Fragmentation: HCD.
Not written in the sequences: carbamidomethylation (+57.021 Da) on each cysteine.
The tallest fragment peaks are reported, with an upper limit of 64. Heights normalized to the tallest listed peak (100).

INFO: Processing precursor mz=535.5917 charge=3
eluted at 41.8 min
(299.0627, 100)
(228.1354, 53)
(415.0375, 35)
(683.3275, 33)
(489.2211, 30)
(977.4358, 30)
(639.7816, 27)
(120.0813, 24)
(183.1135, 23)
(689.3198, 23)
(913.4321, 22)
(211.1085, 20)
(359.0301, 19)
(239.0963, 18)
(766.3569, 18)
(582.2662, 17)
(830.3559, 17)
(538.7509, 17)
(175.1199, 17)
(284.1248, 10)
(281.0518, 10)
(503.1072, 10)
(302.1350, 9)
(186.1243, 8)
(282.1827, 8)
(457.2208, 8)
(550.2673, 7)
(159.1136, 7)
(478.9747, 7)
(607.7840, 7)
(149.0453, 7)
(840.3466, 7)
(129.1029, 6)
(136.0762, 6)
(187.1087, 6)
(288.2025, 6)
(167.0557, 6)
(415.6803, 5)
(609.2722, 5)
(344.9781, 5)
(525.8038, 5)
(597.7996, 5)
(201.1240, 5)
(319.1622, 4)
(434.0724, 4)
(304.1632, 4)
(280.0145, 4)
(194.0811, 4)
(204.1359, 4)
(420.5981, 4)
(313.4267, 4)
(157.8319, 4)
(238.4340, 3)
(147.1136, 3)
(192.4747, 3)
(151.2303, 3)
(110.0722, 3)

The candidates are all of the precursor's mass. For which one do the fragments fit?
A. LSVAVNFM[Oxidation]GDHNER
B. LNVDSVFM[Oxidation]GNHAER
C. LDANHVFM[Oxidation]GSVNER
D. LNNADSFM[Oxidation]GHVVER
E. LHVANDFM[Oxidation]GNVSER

(B)
For the b and y ions, the match counts are 3 for A, 12 for B, 2 for C, 4 for D and 3 for E.

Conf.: almost certain
Peaks accounted for:
110.0722,imm(H)
120.0813,imm(F)
159.1136,int SV-CO
175.1199,y1
187.1087,int SV
211.1085,b2-NH3
228.1354,b2
284.1248,int VDS-H2O
302.1350,int VDS
304.1632,y2
415.6803,y7^2
457.2208,y8-CH4SO^2
489.2211,y8^2
538.7509,y9^2
550.2673,y10-CH4SO^2
582.2662,y10^2
607.7840,y11-CH4SO^2
609.2722,y5-NH3
639.7816,y11^2
683.3275,y6
689.3198,y12^2
830.3559,y7
913.4321,y8-CH4SO
977.4358,y8